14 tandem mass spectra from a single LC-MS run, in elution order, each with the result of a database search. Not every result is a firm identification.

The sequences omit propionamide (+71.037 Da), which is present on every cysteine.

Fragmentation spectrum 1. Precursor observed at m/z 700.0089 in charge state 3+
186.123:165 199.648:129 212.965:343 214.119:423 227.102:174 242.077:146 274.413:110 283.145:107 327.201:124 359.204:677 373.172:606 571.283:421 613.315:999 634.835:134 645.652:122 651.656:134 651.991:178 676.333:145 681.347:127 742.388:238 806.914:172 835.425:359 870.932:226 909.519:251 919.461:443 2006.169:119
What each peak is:
y3: 359.20
y5: 571.28
y8: 909.52
y13++: 742.39
y14++: 806.91
y15++: 835.43
y16++: 870.93
y17++: 919.46
y17+++: 613.32
y18+++: 651.66
b3-H2O: 242.08
int. EP: 227.10
y18+++ isotope: 651.99
Proposed sequence: GSDPAGETSEKEPLKPDPSR at M+1
Assignment confidence: 90%
Species: Bos taurus

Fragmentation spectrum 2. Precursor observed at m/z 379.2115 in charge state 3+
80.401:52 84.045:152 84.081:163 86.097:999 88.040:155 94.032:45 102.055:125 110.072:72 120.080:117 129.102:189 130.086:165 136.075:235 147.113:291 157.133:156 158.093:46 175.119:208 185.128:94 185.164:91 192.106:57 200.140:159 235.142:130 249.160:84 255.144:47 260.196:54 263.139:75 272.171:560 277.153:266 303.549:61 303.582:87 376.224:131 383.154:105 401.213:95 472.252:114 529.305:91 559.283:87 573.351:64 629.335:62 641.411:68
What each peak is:
y1: 175.12
y2: 272.17
y3: 401.21
y4: 472.25
y5: 559.28
b2: 277.15
b3: 376.22
y1-NH3: 158.09
y2-NH3: 255.14
y3-H2O++: 192.11
a2: 249.16
int. YV-CO: 235.14
int. YV: 263.14
imm E-H2O: 84.05
imm L/I: 86.10
imm E: 102.06
imm Y: 136.08
Proposed sequence: IYVISSAEPR at M+1
Assignment confidence: 99%
Species: Bos taurus

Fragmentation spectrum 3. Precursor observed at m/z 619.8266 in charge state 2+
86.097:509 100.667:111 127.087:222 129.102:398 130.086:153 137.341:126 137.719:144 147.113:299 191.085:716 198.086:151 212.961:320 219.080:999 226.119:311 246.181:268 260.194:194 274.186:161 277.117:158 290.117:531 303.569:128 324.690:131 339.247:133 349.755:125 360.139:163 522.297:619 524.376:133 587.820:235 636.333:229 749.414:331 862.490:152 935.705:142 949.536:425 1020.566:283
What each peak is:
y1: 147.11
y2: 246.18
y4: 522.30
y5: 636.33
y6: 749.41
y7: 862.49
y8: 949.54
y9: 1020.57
b2: 219.08
b3: 290.12
y1-H2O: 129.10
y1-NH3: 130.09
b3-CH4SO: 226.12
a2: 191.09
int. P(+15.99)Y: 277.12
imm L/I: 86.10
Proposed sequence: M(+15.99)AASLLNP(+15.99)YVK
Assignment confidence: 75%

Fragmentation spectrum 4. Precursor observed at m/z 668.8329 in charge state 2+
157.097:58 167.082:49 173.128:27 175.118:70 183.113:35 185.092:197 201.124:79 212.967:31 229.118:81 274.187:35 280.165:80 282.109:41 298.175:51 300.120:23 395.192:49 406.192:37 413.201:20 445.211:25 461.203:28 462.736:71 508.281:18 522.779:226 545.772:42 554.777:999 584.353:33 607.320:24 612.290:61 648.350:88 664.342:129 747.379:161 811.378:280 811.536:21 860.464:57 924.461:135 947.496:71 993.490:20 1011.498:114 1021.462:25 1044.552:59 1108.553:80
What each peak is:
y1: 175.12
y2: 274.19
y5: 607.32
y6: 664.34
y7: 811.38
y7++: 406.19
y8: 924.46
y8++: 462.74
y9: 1011.50
y10: 1108.55
y10++: 554.78
y11++: 612.29
b2: 229.12
b4: 413.20
y7-CH4SO: 747.38
y8-CH4SO: 860.46
y9-CH4SO: 947.50
y9-H2O: 993.49
y10-CH4SO: 1044.55
y10-CH4SO++: 522.78
y10-H2O++: 545.77
b4-H2O: 395.19
a2: 201.12
a3: 298.18
int. PS-CO: 157.10
int. PS-H2O: 167.08
int. PS: 185.09
int. DPS-H2O: 282.11
int. DPS: 300.12
int. PSIM(+15.99): 445.21
Proposed sequence: IDPSIM(+15.99)GGM(+31.99)IVR
Assignment confidence: 85%
Species: Bos taurus

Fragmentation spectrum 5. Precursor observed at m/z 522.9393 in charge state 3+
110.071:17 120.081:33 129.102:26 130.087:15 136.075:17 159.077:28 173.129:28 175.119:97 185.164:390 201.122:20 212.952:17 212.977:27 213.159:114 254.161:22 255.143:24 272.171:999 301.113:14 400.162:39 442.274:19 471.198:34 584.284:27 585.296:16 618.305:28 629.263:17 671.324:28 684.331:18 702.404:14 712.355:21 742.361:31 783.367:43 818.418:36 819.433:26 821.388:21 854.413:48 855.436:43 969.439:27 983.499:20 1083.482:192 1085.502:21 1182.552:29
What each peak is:
y1: 175.12
y2: 272.17
y5: 671.32
y6: 742.36
y7: 855.44
y8: 983.50
b2: 213.16
b8: 712.36
y2-H2O: 254.16
y2-NH3: 255.14
a2: 185.16
int. GGN(+0.98)A: 301.11
int. HFD: 400.16
int. AHFD: 471.20
imm H: 110.07
imm F: 120.08
Proposed sequence: IVGGN(+0.98)AAQLAHFDPR
Assignment confidence: 90%
Species: Bos taurus

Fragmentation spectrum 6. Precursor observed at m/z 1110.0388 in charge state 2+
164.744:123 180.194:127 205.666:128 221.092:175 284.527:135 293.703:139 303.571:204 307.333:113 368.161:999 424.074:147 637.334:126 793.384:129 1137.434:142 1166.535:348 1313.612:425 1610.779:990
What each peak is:
y11: 1166.54
y12: 1313.61
y15: 1610.78
b2: 221.09
b3: 368.16
Proposed sequence: GYFIQPTVFGDVQDGM(+31.99)TIAK
Assignment confidence: 35%

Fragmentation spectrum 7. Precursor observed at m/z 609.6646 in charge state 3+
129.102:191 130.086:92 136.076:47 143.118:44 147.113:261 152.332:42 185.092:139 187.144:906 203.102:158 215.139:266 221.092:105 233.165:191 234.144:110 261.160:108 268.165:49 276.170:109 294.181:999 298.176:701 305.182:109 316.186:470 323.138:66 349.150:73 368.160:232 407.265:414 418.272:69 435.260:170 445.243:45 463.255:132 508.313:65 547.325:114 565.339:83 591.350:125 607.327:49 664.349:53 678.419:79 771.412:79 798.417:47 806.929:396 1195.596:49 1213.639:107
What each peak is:
y1: 147.11
y2: 234.14
y3: 305.18
y6: 678.42
y11: 1213.64
y11++: 607.33
y12++: 664.35
y14++: 771.41
y15++: 806.93
b2: 215.14
y1-H2O: 129.10
y1-NH3: 130.09
y15-NH3++: 798.42
b3-H2O: 268.17
a2: 187.14
Proposed sequence: TLATLNPESSLFIIASK, carrying a sodium ion in place of a proton (+21.982 Da) at an undetermined site
Assignment confidence: 90%
Species: Bos taurus

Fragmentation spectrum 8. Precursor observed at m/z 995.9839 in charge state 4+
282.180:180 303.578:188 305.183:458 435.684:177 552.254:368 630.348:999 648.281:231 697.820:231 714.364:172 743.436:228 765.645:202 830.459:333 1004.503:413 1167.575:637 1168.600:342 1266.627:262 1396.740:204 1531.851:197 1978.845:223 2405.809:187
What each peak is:
y3: 305.18
y6: 630.35
y7: 743.44
y8: 830.46
y9: 1004.50
y10: 1167.58
y11: 1266.63
b4: 552.25
b12-NH3++: 648.28
b13-NH3++: 697.82
Proposed sequence: HEWVTTEN(+0.98)GVGTVGISNFAQEALGDVVYCSLPEVGTK at M+2
Assignment confidence: 45%
Alternative assignments: HEWVTTENGVGTVGISN(+0.98)FAQEALGDVVYCSLPEVGTK at M+2 (10%)

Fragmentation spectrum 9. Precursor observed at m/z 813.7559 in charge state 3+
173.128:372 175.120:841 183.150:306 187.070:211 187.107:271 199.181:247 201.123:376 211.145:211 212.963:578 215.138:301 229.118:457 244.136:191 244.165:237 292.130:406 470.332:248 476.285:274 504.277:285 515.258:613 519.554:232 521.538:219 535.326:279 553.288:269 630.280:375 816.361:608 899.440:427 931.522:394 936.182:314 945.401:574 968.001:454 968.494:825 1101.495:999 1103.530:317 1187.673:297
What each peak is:
y1: 175.12
y4: 515.26
y5: 630.28
y6: 816.36
y7: 945.40
y9: 1101.50
y17++: 968.00
b3: 292.13
b5: 504.28
a5: 476.29
int. PPVAGL: 535.33
Proposed sequence: FSGLVPPVAGLWLGVEWDNPER at M+1
Assignment confidence: 90%
Species: Bos taurus

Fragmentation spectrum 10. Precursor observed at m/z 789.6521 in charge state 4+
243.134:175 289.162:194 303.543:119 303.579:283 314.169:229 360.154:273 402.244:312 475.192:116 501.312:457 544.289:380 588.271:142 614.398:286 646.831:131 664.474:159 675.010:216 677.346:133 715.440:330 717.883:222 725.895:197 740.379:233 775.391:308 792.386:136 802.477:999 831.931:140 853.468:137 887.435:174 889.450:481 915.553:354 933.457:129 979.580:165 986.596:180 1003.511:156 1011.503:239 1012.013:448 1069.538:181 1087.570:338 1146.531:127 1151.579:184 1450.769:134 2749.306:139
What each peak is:
y2: 289.16
y3: 402.24
y6: 740.38
y7: 853.47
y9: 1087.57
y9++: 544.29
y12++: 717.88
y13++: 775.39
y14++: 831.93
y15++: 889.45
y17++: 1011.50
b7: 792.39
b20++: 1151.58
b8-H2O: 887.44
int. DPF: 360.15
y17++ isotope: 1012.01
Proposed sequence: VADYLETLIDPFDLDVFTPHLHSNLNR at M+1
Assignment confidence: 90%
Species: Bos taurus

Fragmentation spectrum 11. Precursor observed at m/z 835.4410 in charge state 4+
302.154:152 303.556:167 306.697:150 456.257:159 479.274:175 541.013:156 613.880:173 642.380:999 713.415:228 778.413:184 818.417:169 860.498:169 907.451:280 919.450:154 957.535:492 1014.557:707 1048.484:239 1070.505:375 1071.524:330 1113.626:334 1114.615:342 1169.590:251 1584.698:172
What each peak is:
y6: 642.38
y7: 713.42
y8: 860.50
y9: 957.54
y9++: 479.27
y10: 1014.56
y11: 1113.63
b7: 778.41
b8: 907.45
b9: 1070.51
b10: 1169.59
int. WLVG: 456.26
Proposed sequence: EALDHLVEYVAQNTPIMWLVGPFAPGIVEK at M+2
Assignment confidence: 85%
Species: Bos taurus

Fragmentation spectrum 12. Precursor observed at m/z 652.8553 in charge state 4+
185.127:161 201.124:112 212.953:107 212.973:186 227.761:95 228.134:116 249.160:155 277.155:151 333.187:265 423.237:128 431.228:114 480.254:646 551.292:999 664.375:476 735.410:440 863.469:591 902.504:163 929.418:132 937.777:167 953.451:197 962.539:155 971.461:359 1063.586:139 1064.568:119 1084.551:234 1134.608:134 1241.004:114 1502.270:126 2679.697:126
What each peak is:
y3: 333.19
y4: 480.25
y5: 551.29
y6: 664.38
y7: 735.41
y8: 863.47
y9: 962.54
y10: 1063.59
b2: 201.12
b9: 971.46
b10: 1084.55
y8-H2O++: 423.24
b9-H2O: 953.45
int. LA: 185.13
int. VQ: 228.13
int. LY-CO: 249.16
int. LY: 277.16
Proposed sequence: LSQDLDDLAILYLATVQAIAFGTR at M+1
Assignment confidence: 99%
Species: Bos taurus

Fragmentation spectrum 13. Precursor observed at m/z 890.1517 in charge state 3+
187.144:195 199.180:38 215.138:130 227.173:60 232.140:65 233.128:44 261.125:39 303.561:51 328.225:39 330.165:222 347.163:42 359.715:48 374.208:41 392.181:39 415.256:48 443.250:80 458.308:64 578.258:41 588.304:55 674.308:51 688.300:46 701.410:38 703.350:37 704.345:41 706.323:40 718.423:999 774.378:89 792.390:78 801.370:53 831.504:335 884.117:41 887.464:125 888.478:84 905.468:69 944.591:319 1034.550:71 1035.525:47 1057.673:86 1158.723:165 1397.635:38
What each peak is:
y2: 232.14
y4: 458.31
y6: 718.42
y6++: 359.72
y7: 831.50
y8: 944.59
y9: 1057.67
y10: 1158.72
b2: 215.14
b3: 330.17
b4: 443.25
b6: 792.39
b7: 905.47
b5-H2O: 588.30
b6-H2O: 774.38
b7-H2O: 887.46
a2: 187.14
a4: 415.26
int. LL-CO: 199.18
int. LL: 227.17
int. PY-CO: 233.13
int. PY: 261.13
int. LTL: 328.23
int. IPY: 374.21
int. DIY: 392.18
int. DIYW: 578.26
Proposed sequence: TIDIYWLFDDGGLTLLIPYLLGR at M+1
Assignment confidence: 99%
Species: Bos taurus

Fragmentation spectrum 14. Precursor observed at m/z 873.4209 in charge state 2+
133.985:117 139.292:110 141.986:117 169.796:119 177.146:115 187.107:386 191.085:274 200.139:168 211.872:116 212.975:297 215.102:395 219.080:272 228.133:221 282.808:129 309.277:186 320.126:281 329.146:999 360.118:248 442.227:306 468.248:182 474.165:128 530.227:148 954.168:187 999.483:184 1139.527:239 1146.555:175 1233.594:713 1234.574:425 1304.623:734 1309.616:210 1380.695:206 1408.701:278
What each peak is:
y9: 999.48
y10: 1146.56
y11: 1233.59
y12: 1304.62
b2: 215.10
b3: 329.15
b4: 442.23
b10: 1139.53
b12: 1309.62
b13: 1408.70
y3-H2O: 320.13
a2: 187.11
int. SM-CO: 191.09
int. NL-CO: 200.14
int. SM: 219.08
int. NL: 228.13
Proposed sequence: DVNLASFIEQVAVSMT, carrying a sodium ion in place of a proton (+21.982 Da) at an undetermined site
Assignment confidence: 90%
Species: Bos taurus

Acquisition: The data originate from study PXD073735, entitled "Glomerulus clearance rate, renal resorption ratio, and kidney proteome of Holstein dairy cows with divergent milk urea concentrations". The analysed material came from Bos taurus. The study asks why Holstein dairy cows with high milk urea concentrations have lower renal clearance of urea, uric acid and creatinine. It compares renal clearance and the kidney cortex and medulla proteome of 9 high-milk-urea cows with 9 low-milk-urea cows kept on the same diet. The sample: strain: German Holstein; material: kidney cortex and medulla; medium: total mixed ration, 15% crude protein. Peptides were produced with trypsin as the protease. Data were collected on Q Exactive HF.